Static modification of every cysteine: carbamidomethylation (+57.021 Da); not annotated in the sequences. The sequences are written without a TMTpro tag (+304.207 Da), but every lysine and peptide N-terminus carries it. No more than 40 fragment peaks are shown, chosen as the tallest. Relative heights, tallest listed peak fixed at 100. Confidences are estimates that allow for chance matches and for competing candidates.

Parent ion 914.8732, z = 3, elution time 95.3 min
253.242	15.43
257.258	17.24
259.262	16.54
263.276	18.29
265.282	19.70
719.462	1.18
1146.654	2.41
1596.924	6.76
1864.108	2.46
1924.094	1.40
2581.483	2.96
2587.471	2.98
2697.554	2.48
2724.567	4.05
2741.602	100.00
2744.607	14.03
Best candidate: LTTVCPTSKPQTQGLAK (90%)
Formula: C102[13C]21H211N25[15N]6O35S; Error: +1.7 ppm; Matched intensity: 6%; Bonds covered: 4 of 16; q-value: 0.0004; Protein's organism: Cricetulus griseus; Order taken from the database: L1-V4, P6-K9, P10-A16
Peak labels: b4 at 719.462, b16 2+ at 1146.654, b9 at 1596.924, y12 at 1864.108

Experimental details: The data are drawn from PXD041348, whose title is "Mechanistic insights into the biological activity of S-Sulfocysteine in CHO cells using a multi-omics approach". Origin (species): Cricetulus griseus. Sample conditions: run type: fraction series; strain: CHO-K1 GS; material: cells; extract: tryptic peptides, high pH reversed-phase fraction; fraction: fraction 4. The protease used was trypsin. Data were collected on timsTOF Pro.